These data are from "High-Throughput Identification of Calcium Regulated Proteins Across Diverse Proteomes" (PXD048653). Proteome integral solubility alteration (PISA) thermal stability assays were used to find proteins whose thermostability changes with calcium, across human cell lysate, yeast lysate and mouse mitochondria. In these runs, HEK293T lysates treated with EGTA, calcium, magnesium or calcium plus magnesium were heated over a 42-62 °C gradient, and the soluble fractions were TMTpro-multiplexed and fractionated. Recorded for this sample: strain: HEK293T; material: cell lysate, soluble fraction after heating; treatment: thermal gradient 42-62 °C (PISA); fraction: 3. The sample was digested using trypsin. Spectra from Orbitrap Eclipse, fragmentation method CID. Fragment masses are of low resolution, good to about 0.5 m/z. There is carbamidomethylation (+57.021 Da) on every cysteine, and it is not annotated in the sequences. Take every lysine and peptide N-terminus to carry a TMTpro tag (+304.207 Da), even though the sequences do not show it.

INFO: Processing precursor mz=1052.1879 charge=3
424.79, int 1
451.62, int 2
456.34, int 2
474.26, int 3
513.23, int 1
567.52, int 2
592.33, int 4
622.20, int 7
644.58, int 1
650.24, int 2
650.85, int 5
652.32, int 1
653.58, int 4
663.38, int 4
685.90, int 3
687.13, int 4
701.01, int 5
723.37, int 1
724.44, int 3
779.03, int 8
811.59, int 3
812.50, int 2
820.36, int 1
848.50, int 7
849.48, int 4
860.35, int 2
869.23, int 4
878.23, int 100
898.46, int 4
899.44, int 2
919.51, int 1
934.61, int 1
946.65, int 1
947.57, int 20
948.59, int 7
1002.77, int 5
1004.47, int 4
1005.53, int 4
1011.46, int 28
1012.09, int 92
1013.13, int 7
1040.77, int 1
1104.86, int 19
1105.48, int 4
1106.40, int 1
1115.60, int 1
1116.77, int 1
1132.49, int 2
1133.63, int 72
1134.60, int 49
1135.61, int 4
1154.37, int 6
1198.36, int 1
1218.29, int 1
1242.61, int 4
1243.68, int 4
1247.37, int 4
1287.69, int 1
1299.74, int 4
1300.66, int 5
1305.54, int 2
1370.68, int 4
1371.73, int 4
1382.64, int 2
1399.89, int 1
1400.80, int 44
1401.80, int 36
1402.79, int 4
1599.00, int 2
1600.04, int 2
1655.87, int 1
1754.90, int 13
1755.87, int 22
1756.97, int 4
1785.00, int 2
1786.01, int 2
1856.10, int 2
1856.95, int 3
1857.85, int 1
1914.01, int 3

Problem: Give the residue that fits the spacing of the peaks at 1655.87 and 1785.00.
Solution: The interval measures 129.13 and matches glutamate (E), residue mass 129.04.

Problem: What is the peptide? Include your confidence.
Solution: GTEAGQVGEPGIPTGEAGPSCSSASDK 99%

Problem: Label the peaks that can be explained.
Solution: [(592.33, "b3"), (653.58, "y3"), (663.38, "b4"), (685.90, "y11++"), (724.44, "y4"), (779.03, "y13++"), (811.59, "y5"), (812.50, "y5 M+1"), (848.50, "b6"), (849.48, "b6 M+1"), (878.23, "y15++"), (898.46, "y6"), (899.44, "y6 M+1"), (947.57, "b7"), (948.59, "b7 M+1"), (1004.47, "b8"), (1005.53, "b19++"), (1011.46, "y18++"), (1104.86, "y20++"), (1133.63, "b9"), (1134.60, "b9 M+1"), (1154.37, "y21++"), (1242.61, "y9"), (1243.68, "y9 M+1"), (1287.69, "b11"), (1299.74, "y10"), (1370.68, "y11"), (1371.73, "y11 M+1"), (1400.80, "b12"), (1401.80, "b12 M+1"), (1655.87, "b15"), (1754.90, "y15"), (1785.00, "b16"), (1786.01, "b16 M+1"), (1856.10, "b17"), (1856.95, "b17 M+1")]

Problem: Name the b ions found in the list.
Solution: b3, b4, b6, b7, b8, b9, b11, b12, b15, b16, b17 and b19.

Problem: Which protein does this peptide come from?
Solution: Protein phosphatase 1G (PPM1G, O15355), residues 221 to 247.